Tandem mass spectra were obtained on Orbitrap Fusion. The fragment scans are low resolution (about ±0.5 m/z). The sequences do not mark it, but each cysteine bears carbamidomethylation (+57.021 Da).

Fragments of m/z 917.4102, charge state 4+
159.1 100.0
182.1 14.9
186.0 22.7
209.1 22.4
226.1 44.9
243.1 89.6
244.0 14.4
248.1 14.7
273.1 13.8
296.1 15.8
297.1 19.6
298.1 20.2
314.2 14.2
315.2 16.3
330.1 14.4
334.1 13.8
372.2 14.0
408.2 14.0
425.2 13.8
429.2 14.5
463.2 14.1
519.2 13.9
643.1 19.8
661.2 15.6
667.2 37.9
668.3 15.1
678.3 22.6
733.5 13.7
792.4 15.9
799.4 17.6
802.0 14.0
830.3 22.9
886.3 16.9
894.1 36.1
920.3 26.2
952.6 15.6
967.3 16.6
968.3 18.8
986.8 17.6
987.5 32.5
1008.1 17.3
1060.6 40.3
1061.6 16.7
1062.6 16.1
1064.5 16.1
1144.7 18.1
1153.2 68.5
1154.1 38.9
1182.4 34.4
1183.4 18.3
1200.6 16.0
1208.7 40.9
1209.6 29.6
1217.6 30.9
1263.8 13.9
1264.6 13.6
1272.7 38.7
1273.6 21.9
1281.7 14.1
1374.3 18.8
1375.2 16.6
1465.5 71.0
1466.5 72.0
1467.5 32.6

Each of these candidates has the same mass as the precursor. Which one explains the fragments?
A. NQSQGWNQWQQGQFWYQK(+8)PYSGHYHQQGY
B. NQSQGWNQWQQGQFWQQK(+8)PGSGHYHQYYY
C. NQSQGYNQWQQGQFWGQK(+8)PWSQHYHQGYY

Answer: C (NQSQGYNQWQQGQFWGQK(+8)PWSQHYHQGYY).

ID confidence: very high
Ions assigned: imm. W = 159.1, b2 = 243.1, y11+i = 1466.5, y11 = 1465.5, y18^2 = 1153.2, b2-NH3 = 226.1, y16^2 = 1060.6, y5 = 667.2, y14^2 = 894.1, y9 = 1182.4, b8 = 920.3, y6 = 830.3, b6 = 678.3, y21^2 = 1374.3, y9+i = 1183.4, y15^2 = 986.8, y7 = 967.3, b6-NH3 = 661.2, y5+i = 668.3, y1 = 182.1, b3 = 330.1, y5^2 = 334.1, y11^2 = 733.5